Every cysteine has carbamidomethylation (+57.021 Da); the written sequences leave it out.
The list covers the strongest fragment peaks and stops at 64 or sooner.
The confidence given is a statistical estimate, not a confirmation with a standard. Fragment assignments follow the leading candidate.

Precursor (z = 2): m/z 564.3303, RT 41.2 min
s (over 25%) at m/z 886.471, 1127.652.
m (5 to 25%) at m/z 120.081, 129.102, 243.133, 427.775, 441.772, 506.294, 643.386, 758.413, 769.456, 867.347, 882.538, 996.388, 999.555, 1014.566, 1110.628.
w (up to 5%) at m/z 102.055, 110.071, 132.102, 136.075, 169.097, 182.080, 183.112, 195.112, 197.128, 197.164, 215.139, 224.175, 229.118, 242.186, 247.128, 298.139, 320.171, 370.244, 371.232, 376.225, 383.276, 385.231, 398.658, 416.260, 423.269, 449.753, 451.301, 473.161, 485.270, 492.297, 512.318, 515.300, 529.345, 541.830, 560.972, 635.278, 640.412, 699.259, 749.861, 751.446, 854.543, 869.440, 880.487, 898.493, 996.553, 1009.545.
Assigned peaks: 132.102 = y1 | 416.260 = y3 | 529.345 = y4 | 643.386 = y5 | 758.413 = y6 | 886.471 = y7 | 999.555 = y8 | 242.186 = b2 | 370.244 = b3 | 485.270 = b4 | 996.553 = b8 | 243.133 = y2-17 | 512.318 = y4-17 | 869.440 = y7-17 | 224.175 = b2-18 | 1127.652 = parent
Possible sequences:
1. KLQDNLRQL (0.99)
Chemical formula: C48H86N16O15
Theoretical neutral mass: 1126.6459 Da
Mass error: +0.2 ppm
Intensity explained: 53%
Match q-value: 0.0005
Protein: Mediator of RNA polymerase II transcription subunit 30 (MED30, Q96HR3)
Protein positions: 77-85
Neutral mass: 1126.646 Da
Residues the ladder does not order: R7-Q8

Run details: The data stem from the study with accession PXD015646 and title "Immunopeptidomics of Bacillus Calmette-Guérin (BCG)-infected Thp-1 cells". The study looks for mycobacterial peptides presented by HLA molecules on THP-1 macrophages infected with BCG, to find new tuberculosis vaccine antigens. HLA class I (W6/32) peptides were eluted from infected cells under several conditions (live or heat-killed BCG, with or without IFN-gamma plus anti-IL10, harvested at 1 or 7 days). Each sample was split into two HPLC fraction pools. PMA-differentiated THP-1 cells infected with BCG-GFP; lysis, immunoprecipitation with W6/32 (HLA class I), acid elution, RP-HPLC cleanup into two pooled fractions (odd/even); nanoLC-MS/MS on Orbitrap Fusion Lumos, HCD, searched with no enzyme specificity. Note that the peptides were measured with no protease digestion. MS used: Orbitrap Fusion Lumos.